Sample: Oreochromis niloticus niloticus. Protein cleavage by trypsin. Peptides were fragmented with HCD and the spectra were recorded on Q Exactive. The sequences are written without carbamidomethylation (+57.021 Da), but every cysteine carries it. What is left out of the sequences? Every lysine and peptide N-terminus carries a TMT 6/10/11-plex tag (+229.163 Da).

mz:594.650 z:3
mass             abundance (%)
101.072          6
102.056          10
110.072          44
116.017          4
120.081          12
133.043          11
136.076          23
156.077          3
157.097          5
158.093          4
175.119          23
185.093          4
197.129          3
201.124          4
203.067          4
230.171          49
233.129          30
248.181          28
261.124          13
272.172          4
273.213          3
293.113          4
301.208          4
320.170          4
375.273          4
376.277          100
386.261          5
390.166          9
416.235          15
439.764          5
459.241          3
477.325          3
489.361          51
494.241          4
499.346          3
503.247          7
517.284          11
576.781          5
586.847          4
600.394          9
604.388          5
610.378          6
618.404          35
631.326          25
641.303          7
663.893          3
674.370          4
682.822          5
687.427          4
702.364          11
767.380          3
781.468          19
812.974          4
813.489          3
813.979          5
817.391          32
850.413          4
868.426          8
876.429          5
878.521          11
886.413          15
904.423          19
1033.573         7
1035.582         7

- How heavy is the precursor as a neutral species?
  With 1.00728 as the proton mass, (m/z − 1.00728) × 3 = 1780.928 Da.

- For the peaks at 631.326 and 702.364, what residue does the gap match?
  That is a gap of 71.038, so it matches alanine (A) (residue mass 71.037).

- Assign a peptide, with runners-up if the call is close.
  - ADTNADSPYELK: firm

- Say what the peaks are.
  102.056: imm(E), 136.076: imm(Y), 157.097: SP-CO internal, 185.093: SP internal, 203.067: DS internal, 230.171: intact tag, 233.129: PY-CO internal, 261.124: PY internal, 273.213: a1+, 293.113: YE internal, 301.208: b1+, 376.277: y1+, 390.166: PYE internal, 416.235: b2+, 439.764: y5++, 489.361: y2+, 517.284: b3+, 600.394: y3-H2O+, 618.404: y3+, 631.326: b4+, 674.370: a5+, 702.364: b5+, 781.468: y4+, 817.391: b6+, 876.429: a7+, 878.521: y5+, 886.413: b7-H2O+, 904.423: b7+

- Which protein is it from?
  Acid phosphatase 6, lysophosphatidic (ACP6, I3KG73), residues 40 to 51.

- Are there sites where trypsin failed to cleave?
  Count: 0.

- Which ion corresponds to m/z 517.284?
  Ion b3+ is the peak at m/z 517.284: the first 3 residues (ADT), charge 1+.